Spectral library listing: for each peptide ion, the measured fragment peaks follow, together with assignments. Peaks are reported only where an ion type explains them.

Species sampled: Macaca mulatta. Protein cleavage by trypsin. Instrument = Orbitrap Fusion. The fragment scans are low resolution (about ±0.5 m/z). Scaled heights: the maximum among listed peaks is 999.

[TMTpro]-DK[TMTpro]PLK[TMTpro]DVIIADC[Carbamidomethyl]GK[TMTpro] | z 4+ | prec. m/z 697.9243
451.33	150 <y1+>
508.32	259 <y2+>
645.74	999 <b9+++>
668.32	364 <y3+>
669.40	759 <b10+++>
707.89	688 <b11+++>
783.38	383 <y4+>
854.29	488 <y5+>
855.33	160 <y5+ M+1>
967.44	219 <y6+>
968.05	110 <b9++>
969.00	123 <y12++>
1179.57	117 <y8+>
ID confidence: 99%

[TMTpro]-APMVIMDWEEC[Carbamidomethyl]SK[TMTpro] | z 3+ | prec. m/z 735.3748
376.22	190 <b1+>
408.70	149 <b5++>
451.31	999 <y1+>
452.29	113 <y1+ M+1>
474.26	102 <b6++>
531.72	144 <b7++>
538.30	999 <y2+>
539.26	130 <y2+ M+1>
571.70	146 <y6++>
604.29	99 <b3+>
624.76	596 <b8++>
629.21	64 <y7++>
689.28	585 <b9++>
694.74	73 <y8++>
698.35	860 <y3+>
703.34	434 <b4+>
704.41	88 <b4+ M+1>
753.83	479 <b10++>
816.51	559 <b5+>
817.50	157 <b5+ M+1>
827.42	671 <y4+>
828.37	164 <y4+ M+1>
833.87	202 <b11++>
877.35	136 <b12++>
947.45	351 <b6+>
948.46	86 <b6+ M+1>
956.44	267 <y5+>
957.38	65 <y5+ M+1>
1062.49	650 <b7+>
1063.54	249 <b7+ M+1>
1248.56	247 <b8+>
1249.59	117 <b8+ M+1>
1377.60	124 <b9+>
1378.52	91 <b9+ M+1>
ID confidence: 99%

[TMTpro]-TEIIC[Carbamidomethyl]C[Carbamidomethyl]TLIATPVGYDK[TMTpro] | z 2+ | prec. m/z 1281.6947
761.29	194 <b4+>
982.58	234 <y6+>
1053.64	188 <a6+>
1083.80	197 <y7+>
1154.50	839 <y8+>
1408.75	999 <b9+>
1479.73	415 <b10+>
1481.85	221 <y11+>
1562.68	226 <b11-H2O+>
1580.81	254 <b11+>
ID confidence: 99%